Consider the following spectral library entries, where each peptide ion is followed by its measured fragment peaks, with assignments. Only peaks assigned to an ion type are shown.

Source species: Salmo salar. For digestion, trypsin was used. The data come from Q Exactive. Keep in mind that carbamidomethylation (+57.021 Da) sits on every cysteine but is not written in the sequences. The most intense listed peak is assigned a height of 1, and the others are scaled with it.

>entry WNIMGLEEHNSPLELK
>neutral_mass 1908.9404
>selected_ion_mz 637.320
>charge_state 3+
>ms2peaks
159.09|1.00 [imm W],
260.20|0.40 [y2],
284.10|0.57 [b2-NH3],
301.13|0.42 [b2],
340.19|0.19 [internal PLE],
371.23|0.11 [y3-H2O],
389.24|0.08 [y3],
547.24|0.07 [b9-NH3^2+],
599.38|0.25 [y5],
683.35|0.21 [y12^2+],
686.41|0.13 [y6],
800.45|0.19 [y7],
1195.60|0.08 [y10],
1196.61|0.12 [y10 isotope],
1348.68|0.08 [y12-NH3]
How sure: 99%

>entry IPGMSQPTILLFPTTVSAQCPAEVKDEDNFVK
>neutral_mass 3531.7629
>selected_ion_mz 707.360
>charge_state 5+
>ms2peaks
287.13|0.22 [internal SAQ],
298.14|0.28 [internal PAE],
458.17|0.07 [internal CPAE],
486.25|0.07 [b5],
501.21|0.46 [internal PGMSQ],
507.30|0.28 [y4],
596.29|0.08 [b6-H2O],
614.30|0.60 [b6],
622.32|0.07 [y5],
695.85|0.66 [y12^2+],
696.35|0.67 [y12^2+ isotope],
745.69|0.15 [y20^3+],
751.36|0.25 [y6],
767.36|0.21 [y13-NH3^2+],
775.86|0.54 [y13^2+],
794.39|0.58 [b8-H2O],
812.40|0.47 [b8],
831.38|0.51 [y14-NH3^2+],
839.90|0.15 [y14^2+],
848.38|0.14 [y7-H2O],
866.38|0.46 [y7],
907.47|0.24 [b9-H2O],
918.93|0.74 [y16^2+],
925.48|1.00 [b9],
968.47|0.18 [y17^2+],
968.97|0.26 [y17^2+ isotope],
994.48|0.43 [y8],
1018.98|0.19 [y18^2+],
1038.57|0.73 [b10],
1093.56|0.35 [y9],
1134.64|0.08 [b11-NH3],
1151.65|0.33 [b11],
1222.58|0.24 [y10],
1280.70|0.07 [b12-H2O],
1298.72|0.15 [b12],
1390.69|0.82 [y12],
1550.73|0.16 [y13]
How sure: 98%

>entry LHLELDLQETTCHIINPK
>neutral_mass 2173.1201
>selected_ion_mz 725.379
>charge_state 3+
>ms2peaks
251.15|1.00 [b2],
341.18|0.07 [y3-NH3],
342.20|0.22 [internal LDL],
358.21|0.28 [y3],
364.23|0.23 [b3],
493.28|0.07 [b4],
542.28|0.04 [y9^2+],
584.38|0.05 [y5],
721.39|0.20 [b6],
834.47|0.08 [b7],
881.46|0.08 [y7],
982.51|0.07 [y8]
How sure: 99%

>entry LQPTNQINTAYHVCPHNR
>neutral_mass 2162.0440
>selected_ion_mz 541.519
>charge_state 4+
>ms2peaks
225.12|0.39 [b2-NH3],
242.15|0.61 [b2],
289.16|0.17 [y2],
460.22|0.31 [y7^2+],
523.27|0.71 [y4],
683.30|1.00 [y5],
782.37|0.87 [y6],
912.93|0.08 [y15^2+],
919.43|0.67 [y7],
1153.53|0.07 [y9],
1154.53|0.08 [y9 isotope],
1368.62|0.08 [y11]
How sure: 99%